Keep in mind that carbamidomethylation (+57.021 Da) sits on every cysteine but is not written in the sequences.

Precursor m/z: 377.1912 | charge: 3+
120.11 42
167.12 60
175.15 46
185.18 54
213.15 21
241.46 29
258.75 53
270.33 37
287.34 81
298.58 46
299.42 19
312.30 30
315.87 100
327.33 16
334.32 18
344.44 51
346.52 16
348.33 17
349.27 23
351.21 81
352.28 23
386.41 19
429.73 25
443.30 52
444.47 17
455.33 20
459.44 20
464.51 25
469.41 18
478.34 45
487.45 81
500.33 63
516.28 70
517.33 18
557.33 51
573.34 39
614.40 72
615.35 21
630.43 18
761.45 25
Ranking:
#1 EQAGGGGGGGARR (95%)
Modifications: none | Calculated mass: 1128.5384 Da | Precursor error: +11.8 ppm | Explained intensity: 59% | Protein match: Inner nuclear membrane protein Man1 (Lemd3, Q9WU40)
Matched peaks: y1 (175.15) | y5(2+) (258.75) | b7-H2O(2+) (270.33) | y6(2+) (287.34) | y7(2+) (315.87) | b9-H2O(2+) (327.33) | y12(3+) (334.32) | y8(2+) (344.44) | b4 (386.41) | b5 (443.30) | b5+i (444.47) | y4 (459.44) | b12-H2O(2+) (469.41) | b12(2+) (478.34) | b6 (500.33) | y5 (516.28) | y5+i (517.33) | b7 (557.33) | y6 (573.34) | b8 (614.40) | b8+i (615.35) | y7 (630.43)

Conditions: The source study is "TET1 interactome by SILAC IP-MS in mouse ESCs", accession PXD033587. The material is from Mus musculus. Recorded for this sample: material: embryonic stem cells; silac mix: empty vector IP (light) vs Tet1 FLAG IP (heavy). The protein sample was treated with trypsin for digestion. Run on LTQ Orbitrap Velos, fragmented with CID. Low-resolution MS/MS; allow 0.5 m/z on fragment masses.